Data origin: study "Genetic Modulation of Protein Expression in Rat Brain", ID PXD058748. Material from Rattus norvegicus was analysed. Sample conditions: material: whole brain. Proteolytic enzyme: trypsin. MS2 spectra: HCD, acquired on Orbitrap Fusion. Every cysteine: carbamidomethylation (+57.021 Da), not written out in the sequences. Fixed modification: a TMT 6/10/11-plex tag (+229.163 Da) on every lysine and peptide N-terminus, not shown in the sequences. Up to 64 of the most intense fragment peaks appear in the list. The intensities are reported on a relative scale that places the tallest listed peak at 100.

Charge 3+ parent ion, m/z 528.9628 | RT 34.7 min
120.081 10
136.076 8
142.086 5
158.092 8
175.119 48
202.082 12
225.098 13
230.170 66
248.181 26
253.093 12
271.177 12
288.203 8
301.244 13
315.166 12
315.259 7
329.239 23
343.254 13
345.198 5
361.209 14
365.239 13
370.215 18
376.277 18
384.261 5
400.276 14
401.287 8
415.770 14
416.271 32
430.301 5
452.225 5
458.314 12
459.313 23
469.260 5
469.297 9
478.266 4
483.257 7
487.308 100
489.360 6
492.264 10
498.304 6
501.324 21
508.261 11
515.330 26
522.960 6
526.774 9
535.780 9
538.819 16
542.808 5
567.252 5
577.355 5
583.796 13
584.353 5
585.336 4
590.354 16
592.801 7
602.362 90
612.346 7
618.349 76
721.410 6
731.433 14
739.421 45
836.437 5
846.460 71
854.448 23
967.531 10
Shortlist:
- VSAMLDHSNLIR (0.99)
Modified residues: only the fixed ones; Theoretical neutral mass: 1583.8657 Da; Precursor error: +0.6 ppm; Intensity explained: 79%; Bonds covered: 11 of 11; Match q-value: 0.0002; Taxon: Rattus norvegicus
Peak annotations:
y1 175.12
y2 288.20
y3 401.29
y4 515.33
y5 602.36
y6 739.42
y6^2 370.22
y7 854.45
y8 967.53
b1 329.24
b2 416.27
b3 487.31
b4 618.35
b5 731.43
b6 846.46
b7^2 492.26
b8^2 535.78
b9^2 592.80
y1-NH3 158.09
y2-NH3 271.18
y3-NH3 384.26
y4-NH3 498.30
y5-H2O 584.35
y5-NH3 585.34
y6-H2O 721.41
y6-H2O^2 361.21
y7-H2O 836.44
b3-H2O 469.30
b7-H2O^2 483.26
b8-H2O^2 526.77
b9-H2O^2 583.80
a1 301.24
a3 459.31
a4 590.35
prec-H2O^3 522.96
int(SN) 202.08
int(HS) 225.10
int(DH) 253.09
int(SNL) 315.17
int(HSNL) 452.23
intact tag 230.17